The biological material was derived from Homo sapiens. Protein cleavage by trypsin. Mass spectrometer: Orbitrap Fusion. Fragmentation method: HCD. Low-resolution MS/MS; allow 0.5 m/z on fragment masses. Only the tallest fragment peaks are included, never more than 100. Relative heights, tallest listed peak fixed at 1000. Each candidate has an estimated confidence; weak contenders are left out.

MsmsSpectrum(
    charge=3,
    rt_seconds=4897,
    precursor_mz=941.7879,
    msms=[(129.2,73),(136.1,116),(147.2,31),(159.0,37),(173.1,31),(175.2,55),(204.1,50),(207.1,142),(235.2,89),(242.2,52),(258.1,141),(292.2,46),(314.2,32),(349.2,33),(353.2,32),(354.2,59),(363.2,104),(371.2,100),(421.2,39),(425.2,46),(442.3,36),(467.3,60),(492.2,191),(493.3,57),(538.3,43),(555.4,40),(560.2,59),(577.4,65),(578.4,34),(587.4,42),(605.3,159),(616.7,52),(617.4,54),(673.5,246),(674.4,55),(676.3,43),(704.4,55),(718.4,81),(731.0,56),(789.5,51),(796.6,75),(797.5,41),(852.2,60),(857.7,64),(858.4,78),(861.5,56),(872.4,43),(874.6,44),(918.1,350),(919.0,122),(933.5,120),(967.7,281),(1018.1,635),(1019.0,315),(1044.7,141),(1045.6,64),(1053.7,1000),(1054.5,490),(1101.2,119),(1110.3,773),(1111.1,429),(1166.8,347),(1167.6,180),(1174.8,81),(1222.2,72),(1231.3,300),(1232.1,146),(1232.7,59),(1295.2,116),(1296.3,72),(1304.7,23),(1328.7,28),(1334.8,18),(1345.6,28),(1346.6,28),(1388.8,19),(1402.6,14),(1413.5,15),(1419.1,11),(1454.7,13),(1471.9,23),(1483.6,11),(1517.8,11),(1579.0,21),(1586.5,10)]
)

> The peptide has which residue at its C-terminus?
Arginine, written R.

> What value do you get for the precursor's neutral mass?
Applying (m/z − 1.00728) × 3 yields 2822.342 Da.

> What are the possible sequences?
* AYQELLATVNEMDISPDEAVRESSR (99%)

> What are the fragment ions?
* 349.2 = y3
* 933.5 = y8
* 467.3 = y8++
* 918.1 = y16++
* 967.7 = y17++
* 1018.1 = y18++
* 1053.7 = y19++
* 1110.3 = y20++
* 1166.8 = y21++
* 1231.3 = y22++
* 1295.2 = y23++
* 235.2 = b2
* 363.2 = b3
* 492.2 = b4
* 605.3 = b5
* 718.4 = b6
* 789.5 = b7
* 1328.7 = y12-NH3
* 1044.7 = y19-H2O++
* 1101.2 = y20-H2O++
* 587.4 = b5-H2O
* 872.4 = b8-H2O
* 207.1 = a2
* 577.4 = a5
* 673.5 = y12++ or b12-H2O++
* 136.1 = immonium Y
* 493.3 = b4 isotope

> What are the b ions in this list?
b2, b3, b4, b5, b6 and b7.

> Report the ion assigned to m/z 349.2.
That's y3 at m/z 349.2, in other words the last 3 residues (SSR), charge 1+.

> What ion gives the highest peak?
Assignment for m/z 1053.7: y19++, i.e. the last 19 residues (ATVNEMDISPDEAVRESSR), charge 2+.

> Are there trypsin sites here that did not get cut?
1, after R21.